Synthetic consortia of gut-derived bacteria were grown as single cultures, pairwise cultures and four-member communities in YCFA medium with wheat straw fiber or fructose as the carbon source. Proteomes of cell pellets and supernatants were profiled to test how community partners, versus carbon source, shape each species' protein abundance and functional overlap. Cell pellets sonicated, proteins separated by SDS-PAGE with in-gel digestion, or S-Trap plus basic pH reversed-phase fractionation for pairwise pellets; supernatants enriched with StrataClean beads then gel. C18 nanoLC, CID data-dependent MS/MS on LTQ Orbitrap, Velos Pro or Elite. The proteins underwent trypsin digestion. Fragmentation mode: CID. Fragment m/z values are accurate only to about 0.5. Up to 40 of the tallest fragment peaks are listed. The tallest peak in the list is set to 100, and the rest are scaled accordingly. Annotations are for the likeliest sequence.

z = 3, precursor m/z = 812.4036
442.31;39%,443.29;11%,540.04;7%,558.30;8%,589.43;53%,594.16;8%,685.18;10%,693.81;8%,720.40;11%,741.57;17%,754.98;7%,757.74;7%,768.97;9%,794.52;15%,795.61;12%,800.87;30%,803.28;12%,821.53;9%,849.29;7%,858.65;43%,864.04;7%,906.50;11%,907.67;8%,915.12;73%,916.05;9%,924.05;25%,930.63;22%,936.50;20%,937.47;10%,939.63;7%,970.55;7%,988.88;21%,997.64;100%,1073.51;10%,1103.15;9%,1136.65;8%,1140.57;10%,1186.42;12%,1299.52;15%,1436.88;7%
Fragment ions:
y4	442.31
y4 iso1	443.29
b5	558.30
y5	589.43
b11(2+)	594.16
b13-18(2+)	685.18
b13(2+)	693.81
y6	720.40
b14-18(2+)	741.57
y7	821.53
b16-18(2+)	849.29
b16(2+)	858.65
b17-18(2+) or b8	915.12
b17(2+)	924.05
y17-18(2+)	930.63
y8	936.50
y8 iso1	937.47
y17(2+)	939.63
b18(2+)	997.64
b10	1073.51
y10	1136.65
b11	1186.42
b12	1299.52
Match: QSVNEPMETGILSIDTMFPIGR
Confidence: 90%
Mods: none | Mass error: +0.7 ppm | Backbone bonds with an ion: 10 of 21 | Organism: Butyrivibrio fibrisolvens | Neutral mass: 2434.189 Da